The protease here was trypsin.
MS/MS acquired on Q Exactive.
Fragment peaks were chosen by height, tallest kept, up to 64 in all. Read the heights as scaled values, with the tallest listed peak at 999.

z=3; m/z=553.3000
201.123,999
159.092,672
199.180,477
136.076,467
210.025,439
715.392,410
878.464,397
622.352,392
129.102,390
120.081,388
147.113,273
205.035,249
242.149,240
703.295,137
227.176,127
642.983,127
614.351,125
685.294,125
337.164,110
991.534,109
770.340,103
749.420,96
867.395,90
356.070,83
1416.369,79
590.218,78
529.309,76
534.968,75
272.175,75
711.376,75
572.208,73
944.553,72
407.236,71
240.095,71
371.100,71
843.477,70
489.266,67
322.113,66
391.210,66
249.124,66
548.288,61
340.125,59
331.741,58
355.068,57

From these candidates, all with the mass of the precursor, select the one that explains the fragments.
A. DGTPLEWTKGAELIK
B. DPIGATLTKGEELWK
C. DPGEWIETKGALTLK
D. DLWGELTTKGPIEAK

DLWGELTTKGPIEAK, listed as D.

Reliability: very high
Ion assignments: 129.10 is y1-H2O; 147.11 is y1; 159.09 is imm. W; 201.12 is a2; 529.31 is y10^2+; 614.35 is y6; 622.35 is y12^2+; 715.39 is y13^2+; 843.48 is y8; 944.55 is y9